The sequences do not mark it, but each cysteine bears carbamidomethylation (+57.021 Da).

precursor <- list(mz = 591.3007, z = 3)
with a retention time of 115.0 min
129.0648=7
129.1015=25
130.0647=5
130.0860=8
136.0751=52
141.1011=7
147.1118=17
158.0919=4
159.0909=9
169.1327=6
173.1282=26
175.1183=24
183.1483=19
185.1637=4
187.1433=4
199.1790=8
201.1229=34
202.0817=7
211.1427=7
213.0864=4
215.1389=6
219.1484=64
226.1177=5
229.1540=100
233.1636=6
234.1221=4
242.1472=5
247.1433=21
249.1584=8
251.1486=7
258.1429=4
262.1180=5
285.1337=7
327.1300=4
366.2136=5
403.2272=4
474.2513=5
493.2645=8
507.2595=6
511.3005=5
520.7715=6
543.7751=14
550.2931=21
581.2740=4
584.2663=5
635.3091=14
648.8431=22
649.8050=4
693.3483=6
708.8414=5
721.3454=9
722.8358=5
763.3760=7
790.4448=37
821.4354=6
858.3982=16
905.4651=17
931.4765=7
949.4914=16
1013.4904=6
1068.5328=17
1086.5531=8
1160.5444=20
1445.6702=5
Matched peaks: 229.1540 [y2 +PL], 366.2136 [y3 +H], 949.4914 [y8], 1086.5531 [y9 +H], 543.7751 [y9^2], 648.8431 [y11^2 +PI], 763.3760 [y13^2 +ND], 247.1433 [b2 +VF], 211.1427 [y2-18], 931.4765 [y8-18], 1068.5328 [y9-18], 219.1484 [a2], 327.1300 [internal-NDP]
Proposed sequence: VFNDPIHGHIEFHPL
Confidence in the match: high, 85%
Other contenders: none close
Formula: C84H118N22O21
Precursor mass error: -2.2 ppm
Bonds covered: 6 of 14
Protein's organism: Mus musculus
Cleavage: one end was not made by the enzyme
Order not fixed by the main ion series: V1-F2, N3-D4, P5-I6, G8-F12, P14-L15

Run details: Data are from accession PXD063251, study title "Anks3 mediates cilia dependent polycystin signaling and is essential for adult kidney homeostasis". Organism(s): Mus musculus. The sample: strain: Pkd1 flox/flox; Pax8rtTA; TetOCre; material: primary kidney cell culture; extract: anti-Anks3 immunoprecipitate, 75 kDa gel band. The protease here was trypsin. MS/MS acquired on Q Exactive Plus.